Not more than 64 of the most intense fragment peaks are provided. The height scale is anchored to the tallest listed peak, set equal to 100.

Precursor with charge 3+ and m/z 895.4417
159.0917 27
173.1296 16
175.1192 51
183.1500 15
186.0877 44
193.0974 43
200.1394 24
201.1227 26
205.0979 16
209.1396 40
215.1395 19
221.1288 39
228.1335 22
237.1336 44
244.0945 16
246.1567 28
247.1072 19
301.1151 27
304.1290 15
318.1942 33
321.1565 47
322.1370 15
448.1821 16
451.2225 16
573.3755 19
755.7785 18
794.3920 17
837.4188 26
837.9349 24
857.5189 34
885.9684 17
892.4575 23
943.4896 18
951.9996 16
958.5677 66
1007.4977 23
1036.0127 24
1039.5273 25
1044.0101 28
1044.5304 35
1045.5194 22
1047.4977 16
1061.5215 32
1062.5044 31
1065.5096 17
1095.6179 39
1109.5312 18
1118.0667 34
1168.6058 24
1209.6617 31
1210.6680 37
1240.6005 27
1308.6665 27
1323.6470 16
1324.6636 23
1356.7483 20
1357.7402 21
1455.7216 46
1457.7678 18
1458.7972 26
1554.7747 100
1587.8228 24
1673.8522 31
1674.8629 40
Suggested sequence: GAGYTFGQDISETFN[+0.9840]HTNGLTLIAR
Assignment confidence: almost certain, 98%
Next best: none in contention
Elemental formula: C118H178N32O40
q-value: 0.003
Order not shown by the fragments: G1-G3, G7-Q8, D9-I10, N18-L20, T21-I23
Assignments: y1 at 175.1192; b3 at 186.0877; y2 at 246.1567; internal-GQD at 301.1151; y5 at 573.3755; y15(2+) at 837.9349; y8 at 857.5189; y16-17(2+) at 885.9684; y17-17(2+) at 943.4896; y17(2+) at 951.9996; y9 at 958.5677; y18-17(2+) at 1007.4977; y19-17(2+) at 1036.0127; y19(2+) at 1044.5304; y10 at 1095.6179; y20-17(2+) at 1109.5312; y20(2+) at 1118.0667; y21(2+) at 1168.6058; y11 at 1210.6680; y12 at 1357.7402; y13 at 1458.7972; y14 at 1587.8228; y15 at 1674.8629

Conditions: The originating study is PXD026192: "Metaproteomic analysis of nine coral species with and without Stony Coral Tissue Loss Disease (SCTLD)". Sample details: organism: Pseudodiploria clivosa; material: coral nubbin (tissue with skeleton). Cleaved with trypsin. For these measurements the instrument was Orbitrap Fusion Lumos.